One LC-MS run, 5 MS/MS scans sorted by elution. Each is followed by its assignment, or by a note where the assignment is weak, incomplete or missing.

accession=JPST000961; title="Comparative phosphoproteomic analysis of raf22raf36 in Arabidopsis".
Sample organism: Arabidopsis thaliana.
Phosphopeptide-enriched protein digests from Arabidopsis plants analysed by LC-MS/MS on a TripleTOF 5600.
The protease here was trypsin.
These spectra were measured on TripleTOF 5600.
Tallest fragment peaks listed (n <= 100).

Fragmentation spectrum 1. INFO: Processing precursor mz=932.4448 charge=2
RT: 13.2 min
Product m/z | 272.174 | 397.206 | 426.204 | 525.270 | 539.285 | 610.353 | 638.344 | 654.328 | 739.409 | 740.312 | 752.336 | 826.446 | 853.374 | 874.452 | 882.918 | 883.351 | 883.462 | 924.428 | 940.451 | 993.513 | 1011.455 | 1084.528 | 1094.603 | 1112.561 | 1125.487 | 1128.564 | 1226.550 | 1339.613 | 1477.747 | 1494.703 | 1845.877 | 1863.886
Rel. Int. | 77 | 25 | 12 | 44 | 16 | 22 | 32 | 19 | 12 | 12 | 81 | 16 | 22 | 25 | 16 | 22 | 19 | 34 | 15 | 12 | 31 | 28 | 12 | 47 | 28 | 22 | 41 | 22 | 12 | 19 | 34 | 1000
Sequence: VPEAQITNSATPTTT(ph)PR
ID confidence: 65%
Not ruled out: VPEAQITNSATPT(ph)TTPR 20%; VPEAQITNSATPTT(ph)TPR 15%
Same sequence; the site is what is uncertain.
Observed mass: 1862.875 Da
Identified fragments, assuming the first:
* 272.174 = y2
* 397.206 = b4
* 525.270 = b5
* 539.285 = int PEAQI
* 610.353 = a6
* 638.344 = b6
* 739.409 = b7
* 752.336 = y6
* 826.446 = y8-98
* 853.374 = y7
* 882.918 = y16^2+
* 883.462 = p-98^2+
* 924.428 = y8
* 993.513 = b10-18
* 1011.455 = y9
* 1112.561 = b11
* 1125.487 = y10
* 1128.564 = y11-98
* 1226.550 = y11
* 1339.613 = y12
* 1863.886 = p

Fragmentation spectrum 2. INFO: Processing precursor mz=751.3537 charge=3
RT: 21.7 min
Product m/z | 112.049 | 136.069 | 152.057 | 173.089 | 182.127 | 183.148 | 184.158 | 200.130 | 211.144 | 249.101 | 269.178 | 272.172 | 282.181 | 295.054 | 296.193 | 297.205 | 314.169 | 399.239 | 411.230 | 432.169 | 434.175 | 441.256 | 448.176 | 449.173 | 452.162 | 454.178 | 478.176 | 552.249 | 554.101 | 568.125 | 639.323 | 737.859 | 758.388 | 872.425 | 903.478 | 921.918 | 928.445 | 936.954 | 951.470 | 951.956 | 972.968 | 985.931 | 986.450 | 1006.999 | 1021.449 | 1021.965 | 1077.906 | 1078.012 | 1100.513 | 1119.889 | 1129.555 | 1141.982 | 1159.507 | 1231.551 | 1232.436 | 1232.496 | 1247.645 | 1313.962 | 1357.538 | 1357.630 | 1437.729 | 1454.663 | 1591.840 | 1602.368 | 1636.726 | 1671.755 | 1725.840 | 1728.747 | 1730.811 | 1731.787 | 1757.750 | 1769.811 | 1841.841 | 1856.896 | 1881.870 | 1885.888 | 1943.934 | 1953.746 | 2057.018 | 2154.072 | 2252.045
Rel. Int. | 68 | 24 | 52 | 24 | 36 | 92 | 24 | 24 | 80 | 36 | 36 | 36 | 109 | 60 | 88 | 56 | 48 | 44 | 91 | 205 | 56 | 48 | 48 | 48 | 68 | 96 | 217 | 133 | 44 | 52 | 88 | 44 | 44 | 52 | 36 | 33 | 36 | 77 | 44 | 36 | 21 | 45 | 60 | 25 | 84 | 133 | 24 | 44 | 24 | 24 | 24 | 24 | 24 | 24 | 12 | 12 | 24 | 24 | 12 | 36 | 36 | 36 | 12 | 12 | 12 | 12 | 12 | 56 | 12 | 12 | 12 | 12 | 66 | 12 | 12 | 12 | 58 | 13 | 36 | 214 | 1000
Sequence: unidentified
Observed mass: 2251.039 Da

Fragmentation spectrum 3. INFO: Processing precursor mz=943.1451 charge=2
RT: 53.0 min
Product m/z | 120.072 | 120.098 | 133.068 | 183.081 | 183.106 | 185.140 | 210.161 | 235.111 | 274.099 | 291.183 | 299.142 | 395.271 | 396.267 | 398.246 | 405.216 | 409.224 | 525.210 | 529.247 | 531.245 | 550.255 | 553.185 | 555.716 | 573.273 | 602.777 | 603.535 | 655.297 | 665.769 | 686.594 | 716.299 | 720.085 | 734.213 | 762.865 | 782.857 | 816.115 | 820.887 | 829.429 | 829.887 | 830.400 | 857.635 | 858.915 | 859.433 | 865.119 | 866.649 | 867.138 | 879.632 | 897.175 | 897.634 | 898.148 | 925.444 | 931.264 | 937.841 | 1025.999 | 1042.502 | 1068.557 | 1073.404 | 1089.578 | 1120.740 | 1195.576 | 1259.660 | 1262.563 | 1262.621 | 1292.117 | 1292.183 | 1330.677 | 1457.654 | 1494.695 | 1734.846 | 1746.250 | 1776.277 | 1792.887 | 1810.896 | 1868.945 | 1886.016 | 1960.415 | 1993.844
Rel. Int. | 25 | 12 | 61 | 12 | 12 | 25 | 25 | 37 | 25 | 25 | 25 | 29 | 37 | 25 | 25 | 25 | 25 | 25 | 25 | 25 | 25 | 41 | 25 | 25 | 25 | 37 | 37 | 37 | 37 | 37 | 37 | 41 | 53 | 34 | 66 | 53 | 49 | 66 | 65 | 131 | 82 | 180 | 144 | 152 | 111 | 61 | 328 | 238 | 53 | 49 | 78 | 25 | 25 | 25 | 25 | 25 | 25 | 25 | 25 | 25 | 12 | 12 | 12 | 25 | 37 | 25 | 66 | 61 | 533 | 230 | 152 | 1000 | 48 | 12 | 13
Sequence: none found
Observed mass: 1884.276 Da

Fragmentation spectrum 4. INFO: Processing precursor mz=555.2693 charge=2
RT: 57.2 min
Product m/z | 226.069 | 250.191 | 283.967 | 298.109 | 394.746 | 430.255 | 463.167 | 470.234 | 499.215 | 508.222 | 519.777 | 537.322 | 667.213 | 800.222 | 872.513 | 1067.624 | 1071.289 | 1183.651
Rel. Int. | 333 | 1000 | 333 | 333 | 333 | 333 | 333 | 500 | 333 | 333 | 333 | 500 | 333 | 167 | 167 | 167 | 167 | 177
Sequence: not identified
Observed mass: 1108.524 Da

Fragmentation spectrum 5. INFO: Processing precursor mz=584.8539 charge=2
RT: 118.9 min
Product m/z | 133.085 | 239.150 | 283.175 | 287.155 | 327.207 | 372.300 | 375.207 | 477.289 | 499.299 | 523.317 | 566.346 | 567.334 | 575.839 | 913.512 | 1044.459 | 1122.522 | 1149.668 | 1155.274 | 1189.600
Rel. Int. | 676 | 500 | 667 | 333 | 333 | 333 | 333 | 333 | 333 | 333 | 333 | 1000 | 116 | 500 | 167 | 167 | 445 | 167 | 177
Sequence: no reliable match
Observed mass: 1167.693 Da